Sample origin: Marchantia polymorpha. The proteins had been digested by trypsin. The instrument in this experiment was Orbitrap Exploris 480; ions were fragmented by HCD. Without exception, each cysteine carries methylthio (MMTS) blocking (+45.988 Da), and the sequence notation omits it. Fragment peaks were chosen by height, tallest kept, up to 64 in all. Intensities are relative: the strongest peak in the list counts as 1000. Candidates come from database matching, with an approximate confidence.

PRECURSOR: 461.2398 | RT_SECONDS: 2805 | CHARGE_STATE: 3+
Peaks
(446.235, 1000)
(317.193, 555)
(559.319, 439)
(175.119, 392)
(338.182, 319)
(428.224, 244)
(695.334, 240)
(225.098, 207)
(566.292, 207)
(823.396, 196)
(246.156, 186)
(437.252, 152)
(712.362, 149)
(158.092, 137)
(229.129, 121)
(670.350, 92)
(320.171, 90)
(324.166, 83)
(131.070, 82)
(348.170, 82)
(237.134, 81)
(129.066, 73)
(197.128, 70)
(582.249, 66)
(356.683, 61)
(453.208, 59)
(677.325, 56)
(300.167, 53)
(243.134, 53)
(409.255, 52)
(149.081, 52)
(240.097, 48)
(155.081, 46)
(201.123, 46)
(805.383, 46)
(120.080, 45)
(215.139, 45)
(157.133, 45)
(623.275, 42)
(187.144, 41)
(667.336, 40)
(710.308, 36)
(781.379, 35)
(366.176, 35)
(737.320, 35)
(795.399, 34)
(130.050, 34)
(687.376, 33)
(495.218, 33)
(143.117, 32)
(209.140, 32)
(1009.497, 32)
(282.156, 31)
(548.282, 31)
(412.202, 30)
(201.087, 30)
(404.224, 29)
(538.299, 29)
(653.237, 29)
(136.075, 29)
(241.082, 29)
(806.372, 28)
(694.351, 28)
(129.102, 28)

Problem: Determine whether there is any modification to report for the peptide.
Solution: No.

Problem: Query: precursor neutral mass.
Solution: A neutral mass of 1380.698 Da follows from (m/z − 1.00728) × 3.

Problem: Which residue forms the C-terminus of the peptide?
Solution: R (arginine).

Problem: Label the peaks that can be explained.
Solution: y1 +R at 175.119 | y2 +A at 246.156 | y3 +A at 317.193 | y4 +E at 446.235 | y5 +L at 559.319 | y6 +Q at 687.376 | b2 +LS at 201.123 | b3 +H at 338.182 | b4 +V at 437.252 | b5 +E at 566.292 | b6 +E at 695.334 | b6^2 at 348.170 | b7 +Q at 823.396 | b7^2 at 412.202 | y1-NH3 at 158.092 | y2-NH3 at 229.129 | y3-NH3 at 300.167 | y4-H2O at 428.224 | y6-NH3 at 670.350 | b3-H2O at 320.171 | b5-H2O at 548.282 | b6-H2O at 677.325 | b7-H2O at 805.383 | b7-NH3 at 806.372 | a4 at 409.255 | a5 at 538.299 | a6 at 667.336 | a7 at 795.399 | internal EA at 201.087 | internal HV-CO at 209.140 | internal LE-CO at 215.139 | internal SH at 225.098 | internal HV at 237.134 | internal LE at 243.134 | internal SHV at 324.166 | internal HVE at 366.176 | internal SHVE at 453.208 | internal HVEE at 495.218

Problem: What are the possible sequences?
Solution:
* LSHVEEQLEAAR, 0.99

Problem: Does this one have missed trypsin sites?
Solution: None were missed.

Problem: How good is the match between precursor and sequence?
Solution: Error in ppm: -1.6 (calculated m/z 461.2405).

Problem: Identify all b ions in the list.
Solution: b2, b3, b4, b5, b6 and b7.